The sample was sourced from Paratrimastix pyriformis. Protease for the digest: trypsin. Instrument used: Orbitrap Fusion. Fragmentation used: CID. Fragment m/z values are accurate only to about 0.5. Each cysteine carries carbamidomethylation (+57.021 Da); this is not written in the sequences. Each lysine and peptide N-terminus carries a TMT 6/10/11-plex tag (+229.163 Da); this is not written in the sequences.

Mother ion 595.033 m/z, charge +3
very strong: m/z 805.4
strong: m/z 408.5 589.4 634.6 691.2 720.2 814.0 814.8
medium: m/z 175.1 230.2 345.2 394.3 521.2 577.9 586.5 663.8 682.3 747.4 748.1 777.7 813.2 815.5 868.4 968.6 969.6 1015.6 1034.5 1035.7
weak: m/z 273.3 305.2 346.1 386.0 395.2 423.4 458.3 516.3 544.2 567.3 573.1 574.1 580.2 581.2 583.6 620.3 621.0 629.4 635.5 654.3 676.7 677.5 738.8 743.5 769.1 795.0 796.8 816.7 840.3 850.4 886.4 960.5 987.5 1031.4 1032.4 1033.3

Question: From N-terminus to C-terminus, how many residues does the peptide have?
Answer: It has 11 residues.

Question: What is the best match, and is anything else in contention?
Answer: DLKPQNLLIDR [very high, 99%]

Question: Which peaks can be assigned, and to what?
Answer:
175.1: y1
516.3: y4
629.4: y5
743.5: y6
968.6: y8
720.2: y10++
345.2: b1
458.3: b2
815.5: b3
408.5: b3++
577.9: b6++
634.6: b7++
691.2: b8++
805.4: b10++
589.4: precursor-H2O+++
816.7: b3 isotope

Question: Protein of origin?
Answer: cyclin-dependent kinase (PAPYR_4366, A0ABQ8UK80), residues 138 to 148.

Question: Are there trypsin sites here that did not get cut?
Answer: Missed cleavages: none.

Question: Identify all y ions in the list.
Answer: y1, y4, y5, y6, y8 and y10.